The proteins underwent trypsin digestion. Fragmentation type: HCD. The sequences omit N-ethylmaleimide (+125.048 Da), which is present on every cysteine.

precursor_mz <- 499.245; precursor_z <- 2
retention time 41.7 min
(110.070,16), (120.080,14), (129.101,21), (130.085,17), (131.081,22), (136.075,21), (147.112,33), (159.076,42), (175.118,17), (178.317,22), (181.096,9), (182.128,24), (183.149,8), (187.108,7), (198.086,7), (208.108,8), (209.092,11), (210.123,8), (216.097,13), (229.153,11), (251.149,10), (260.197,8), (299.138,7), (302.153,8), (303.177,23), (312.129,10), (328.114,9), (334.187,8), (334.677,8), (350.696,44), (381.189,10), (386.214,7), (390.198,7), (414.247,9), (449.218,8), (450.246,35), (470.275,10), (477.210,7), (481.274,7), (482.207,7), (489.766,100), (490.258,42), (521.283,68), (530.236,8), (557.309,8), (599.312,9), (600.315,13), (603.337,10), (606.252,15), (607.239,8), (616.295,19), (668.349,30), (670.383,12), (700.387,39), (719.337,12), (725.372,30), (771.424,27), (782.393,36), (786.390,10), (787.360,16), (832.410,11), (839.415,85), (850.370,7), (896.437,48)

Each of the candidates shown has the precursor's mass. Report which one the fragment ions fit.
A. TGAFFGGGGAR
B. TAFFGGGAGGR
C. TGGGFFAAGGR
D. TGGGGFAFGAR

(D)

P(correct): 0.99
Identified fragments: 120.080: F immonium, 131.081: a2, 159.076: b2, 175.118: y1, 198.086: b3-H2O, 216.097: b3, 303.177: y3, 312.129: b5-H2O, 334.677: y6++, 450.246: y4, 477.210: b6, 521.283: y5, 530.236: b7-H2O, 668.349: y6, 725.372: y7, 782.393: y8, 839.415: y9, 896.437: y10